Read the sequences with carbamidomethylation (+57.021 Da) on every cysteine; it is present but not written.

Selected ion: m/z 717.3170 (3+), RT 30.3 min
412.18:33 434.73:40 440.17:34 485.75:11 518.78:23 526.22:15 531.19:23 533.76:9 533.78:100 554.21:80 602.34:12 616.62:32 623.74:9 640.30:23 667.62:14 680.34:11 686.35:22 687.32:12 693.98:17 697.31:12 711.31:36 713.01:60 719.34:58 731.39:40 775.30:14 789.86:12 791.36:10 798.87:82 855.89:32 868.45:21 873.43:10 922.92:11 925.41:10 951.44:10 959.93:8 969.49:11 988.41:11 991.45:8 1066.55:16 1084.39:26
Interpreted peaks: {"y4": 602.34, "y5": 731.39, "y6": 868.45, "y6++": 434.73, "y7": 969.49, "y8": 1066.55, "y8++": 533.78, "y13++": 798.87, "y14++": 855.89, "y15+++": 616.62, "y16++": 959.93, "b4": 440.17, "b5": 554.21, "b10": 1084.39, "b17++": 988.41, "y13-H2O++": 789.86, "a4": 412.18, "a5": 526.22, "p-H2O+++": 711.31, "internal PTGCD": 531.19}
Assignment: ACAHNPTGCDPTHEQWIR - firm
Error: +3.4 ppm; Cleavages seen: 10 of 17; Precursor neutral mass: 2148.929 Da; Specificity: one end was not made by the enzyme; Stretches of unproven order: A1-C2, P6-D10, Q15-I17

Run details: The sample is from Adineta vaga. Experimental condition: material: whole animal soluble protein extract. Digestion enzyme: trypsin. The peptides were measured on timsTOF Pro.